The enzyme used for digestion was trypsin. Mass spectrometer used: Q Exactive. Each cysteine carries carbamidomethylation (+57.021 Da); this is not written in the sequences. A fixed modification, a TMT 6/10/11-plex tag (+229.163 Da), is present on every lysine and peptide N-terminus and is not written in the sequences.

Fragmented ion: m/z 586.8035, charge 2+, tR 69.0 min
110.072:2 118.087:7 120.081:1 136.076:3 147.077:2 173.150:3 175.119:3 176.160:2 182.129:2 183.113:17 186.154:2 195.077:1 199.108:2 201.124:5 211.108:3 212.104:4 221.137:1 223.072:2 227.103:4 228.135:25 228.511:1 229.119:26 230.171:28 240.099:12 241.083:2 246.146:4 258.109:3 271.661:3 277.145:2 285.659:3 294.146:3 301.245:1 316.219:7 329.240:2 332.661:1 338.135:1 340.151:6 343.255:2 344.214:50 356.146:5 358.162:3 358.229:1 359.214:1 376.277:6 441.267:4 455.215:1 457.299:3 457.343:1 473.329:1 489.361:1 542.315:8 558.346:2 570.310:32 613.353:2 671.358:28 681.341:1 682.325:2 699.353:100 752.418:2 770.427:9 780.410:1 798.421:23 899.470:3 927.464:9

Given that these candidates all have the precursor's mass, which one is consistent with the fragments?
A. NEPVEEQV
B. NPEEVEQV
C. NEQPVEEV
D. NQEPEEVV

B fits best.

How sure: 0.99
Marked peaks: y1 = 118.09; internal PE-CO = 199.11; internal PE = 227.10; y2-H2O = 228.14; y2-NH3 = 229.12; whole tag = 230.17; internal EQ-H2O = 240.10; y2 = 246.15; internal EQ = 258.11; a1 = 316.22; internal PEE-H2O = 338.14; b1 = 344.21; internal PEE = 356.15; y3-NH3 = 358.16; b2 = 441.27; internal PEEV = 455.22; a3 = 542.32; b3 = 570.31; a4 = 671.36; b4-H2O = 681.34; b4-NH3 = 682.33; b4 = 699.35; a5 = 770.43; b5-H2O = 780.41; b5 = 798.42; a6 = 899.47; b6 = 927.46